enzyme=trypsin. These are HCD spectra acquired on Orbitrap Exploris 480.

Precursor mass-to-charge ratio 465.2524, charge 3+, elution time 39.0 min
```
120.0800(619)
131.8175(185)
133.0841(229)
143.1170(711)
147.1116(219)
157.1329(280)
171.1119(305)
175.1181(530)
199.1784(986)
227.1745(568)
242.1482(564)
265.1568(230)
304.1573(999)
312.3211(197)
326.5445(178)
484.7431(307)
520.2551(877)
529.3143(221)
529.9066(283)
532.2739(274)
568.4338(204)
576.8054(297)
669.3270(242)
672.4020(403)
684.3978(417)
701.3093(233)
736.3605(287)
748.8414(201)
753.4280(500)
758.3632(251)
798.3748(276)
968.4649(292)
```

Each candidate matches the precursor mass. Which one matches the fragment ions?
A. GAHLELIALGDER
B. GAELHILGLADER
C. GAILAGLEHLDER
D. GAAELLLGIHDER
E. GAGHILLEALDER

The answer is C.

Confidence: 0.99
Ion assignments: y2 (304.1573) | y9^2 (520.2551) | b3 (242.1482) | y1 (175.1181) | y8^2 (484.7431) | y10^2 (576.8054) | y8 (968.4649) | y6 (798.3748) | y4 (532.2739) | y5 (669.3270)